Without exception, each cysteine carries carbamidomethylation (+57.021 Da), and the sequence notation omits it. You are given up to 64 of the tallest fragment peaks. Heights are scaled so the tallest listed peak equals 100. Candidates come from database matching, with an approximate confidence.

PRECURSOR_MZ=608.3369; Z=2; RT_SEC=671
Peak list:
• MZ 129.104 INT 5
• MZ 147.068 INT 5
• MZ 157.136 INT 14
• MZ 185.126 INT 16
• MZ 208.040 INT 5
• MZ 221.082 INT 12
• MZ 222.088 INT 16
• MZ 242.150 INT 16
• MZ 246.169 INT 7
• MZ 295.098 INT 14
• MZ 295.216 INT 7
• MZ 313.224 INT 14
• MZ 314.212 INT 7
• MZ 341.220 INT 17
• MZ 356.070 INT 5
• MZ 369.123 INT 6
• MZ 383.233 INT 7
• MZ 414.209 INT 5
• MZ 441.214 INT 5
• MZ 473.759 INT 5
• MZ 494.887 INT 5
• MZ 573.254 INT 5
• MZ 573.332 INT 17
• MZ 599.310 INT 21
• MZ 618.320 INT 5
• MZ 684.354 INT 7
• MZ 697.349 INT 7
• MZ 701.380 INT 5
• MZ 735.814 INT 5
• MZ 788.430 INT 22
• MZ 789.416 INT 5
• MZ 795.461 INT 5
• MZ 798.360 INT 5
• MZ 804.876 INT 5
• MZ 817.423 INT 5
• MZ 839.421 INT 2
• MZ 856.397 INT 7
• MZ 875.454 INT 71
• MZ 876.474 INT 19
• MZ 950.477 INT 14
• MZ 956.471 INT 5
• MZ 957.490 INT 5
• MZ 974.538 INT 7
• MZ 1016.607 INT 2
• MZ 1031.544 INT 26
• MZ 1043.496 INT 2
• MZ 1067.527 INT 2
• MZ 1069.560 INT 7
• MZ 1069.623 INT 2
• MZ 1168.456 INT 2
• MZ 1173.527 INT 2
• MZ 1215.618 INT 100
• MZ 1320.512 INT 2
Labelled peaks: a(2) 157.136; b(2) 185.126; b(3) 242.150; y(3)-H2O 313.224; y(3)-NH3 314.212; b(4) 341.220; y(7) 573.332; y(9) 788.430; y(10) 875.454; b(12) 956.471; y(11)-NH3 957.490; y(11) 974.538; y(12) 1031.544; b(13) 1069.560
Proposed peptides:
#1 ALGVSSQGGGAALK (almost certain)
Mods: none
Formula: C51H90N16O18
Error: -2.2 ppm
Explained intensity: 42%
Observed mass: 1214.659 Da

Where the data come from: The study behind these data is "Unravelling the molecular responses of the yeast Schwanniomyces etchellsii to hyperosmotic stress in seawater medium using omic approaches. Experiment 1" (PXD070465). Recorded for this sample: organism: Schwanniomyces etchellsii; strain: CECT 11406; material: yeast cells. Enzyme used for proteolysis: trypsin. These spectra were measured on TripleTOF 6600+.